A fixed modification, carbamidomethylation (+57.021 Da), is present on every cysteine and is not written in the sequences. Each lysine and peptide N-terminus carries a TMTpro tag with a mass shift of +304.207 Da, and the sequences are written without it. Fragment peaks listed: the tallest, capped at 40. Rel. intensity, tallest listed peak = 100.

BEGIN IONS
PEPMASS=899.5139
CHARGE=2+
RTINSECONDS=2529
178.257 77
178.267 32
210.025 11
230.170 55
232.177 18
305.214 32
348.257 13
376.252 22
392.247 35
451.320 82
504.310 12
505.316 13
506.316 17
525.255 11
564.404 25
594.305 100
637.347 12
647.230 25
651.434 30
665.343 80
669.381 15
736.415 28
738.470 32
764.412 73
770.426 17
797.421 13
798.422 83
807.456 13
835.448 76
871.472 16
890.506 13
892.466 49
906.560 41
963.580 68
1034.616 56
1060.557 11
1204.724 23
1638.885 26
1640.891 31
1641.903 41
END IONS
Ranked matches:
1. SSDAVAGPASSLK | 99%
PTMs: only the fixed ones
Calculated mass: 1797.0129 Da
Mass error: +0.2 ppm
Share of listed intensity explained: 62%
Cleavages seen: 10 of 12
Protein: Collagen alpha-3(VI) chain (Col6a3, E9PWQ3)
Residues: 951-963
Stretches of unproven order: S2-D3, P8-A9
Explained peaks:
- b3, 594.31
- y1, 451.32
- b4, 665.34
- b6, 835.45
- b5, 764.41
- y7, 963.58
- y8, 1034.62
- b7, 892.47
- y6, 906.56
- b1, 392.25
- y4, 738.47
- tag ion, 305.21
- y3, 651.43
- a5, 736.42
- y2, 564.40
- y10, 1204.72
- a6, 807.46
- precursor-H2O++, 890.51
- a4, 637.35
- b9, 1060.56

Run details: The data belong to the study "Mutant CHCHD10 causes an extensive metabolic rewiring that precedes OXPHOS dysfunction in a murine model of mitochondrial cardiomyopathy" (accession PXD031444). The origin of the sample is Mus musculus. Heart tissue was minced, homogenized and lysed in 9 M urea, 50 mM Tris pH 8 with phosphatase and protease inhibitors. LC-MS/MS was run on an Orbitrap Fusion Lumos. Experimental condition: material: heart. Protein digestion was performed with trypsin. The spectra come from Orbitrap Fusion Lumos, and fragmentation was by HCD.